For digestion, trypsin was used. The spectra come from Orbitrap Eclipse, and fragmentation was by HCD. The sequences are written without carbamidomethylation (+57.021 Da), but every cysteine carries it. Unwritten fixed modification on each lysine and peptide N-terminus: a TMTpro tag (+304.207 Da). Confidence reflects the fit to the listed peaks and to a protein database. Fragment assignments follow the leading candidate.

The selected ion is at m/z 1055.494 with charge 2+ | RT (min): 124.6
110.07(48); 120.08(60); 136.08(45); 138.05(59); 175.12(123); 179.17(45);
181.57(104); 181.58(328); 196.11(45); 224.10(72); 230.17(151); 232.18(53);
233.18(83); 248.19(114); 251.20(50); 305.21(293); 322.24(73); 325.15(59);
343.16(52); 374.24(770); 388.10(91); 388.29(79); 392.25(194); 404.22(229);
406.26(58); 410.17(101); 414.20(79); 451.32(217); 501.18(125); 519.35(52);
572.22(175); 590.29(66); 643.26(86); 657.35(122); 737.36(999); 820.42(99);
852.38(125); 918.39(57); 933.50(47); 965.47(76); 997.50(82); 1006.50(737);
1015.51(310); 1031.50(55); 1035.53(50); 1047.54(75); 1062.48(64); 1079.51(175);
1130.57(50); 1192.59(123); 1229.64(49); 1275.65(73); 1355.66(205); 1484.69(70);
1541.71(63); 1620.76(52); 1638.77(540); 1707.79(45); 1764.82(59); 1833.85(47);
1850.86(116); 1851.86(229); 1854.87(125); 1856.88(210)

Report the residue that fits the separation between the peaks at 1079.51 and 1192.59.
A difference of 113.08 is observed; it matches leucine or isoleucine (L/I), residue mass 113.08.

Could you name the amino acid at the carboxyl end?
Residue: arginine (R).

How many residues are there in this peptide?
16 residues in total.

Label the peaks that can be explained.
175.12: y1 +R
404.22: y4 +AGT
590.29: y6 +GE
737.36: y7 +F
852.38: y8 +D
965.47: y9 +I
1079.51: y10 +N
1192.59: y11 +I
1355.66: y12 +Y
1484.69: y13 +E
1541.71: y14 +G
1638.77: y15 +P
918.39: b5
1062.48: y10-NH3
1620.76: y15-H2O
657.35: b4-H3PO4
820.42: b5-H3PO4
933.50: b6-H3PO4
1047.54: b7-H3PO4
1275.65: b9-H3PO4
1006.50: prec-H3PO4++
343.16: int. NID
120.08: imm F
136.08: imm Y
305.21: intact tag

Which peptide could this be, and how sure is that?
S[Phospho]PGEYINIDFGEAGTR, probability 0.99

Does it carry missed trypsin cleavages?
Zero.

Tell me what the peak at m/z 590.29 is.
The ion y6 gives the peak at m/z 590.29; it corresponds to the last 6 residues (GEAGTR), charge 1+.